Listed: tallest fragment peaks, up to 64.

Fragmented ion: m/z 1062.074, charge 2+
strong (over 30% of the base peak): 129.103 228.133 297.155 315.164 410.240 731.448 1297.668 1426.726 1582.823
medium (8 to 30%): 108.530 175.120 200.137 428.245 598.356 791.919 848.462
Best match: (+57.02)-VASLIGVEGGHSIDSSLGVLR [0.40]
Observed mass: 2122.133 Da
Peak labels: a1 = 129.103; y1 = 175.120; a2 = 200.137; b2 = 228.133; b3-H2O = 297.155; b3 = 315.164; b4-H2O = 410.240; b4 = 428.245; b6 = 598.356; y7 = 731.448; y16^2 = 791.919; y17^2 = 848.462; y13 = 1297.668; y14 = 1426.726; y16 = 1582.823

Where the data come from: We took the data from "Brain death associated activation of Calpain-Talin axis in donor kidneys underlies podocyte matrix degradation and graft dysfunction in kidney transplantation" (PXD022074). This sample is of Homo sapiens origin. The sample: run type: fraction series; material: kidney cortex biopsy, pooled; fraction: gel slice 13. Peptides were produced with trypsin as the protease. The data come from Q Exactive HF.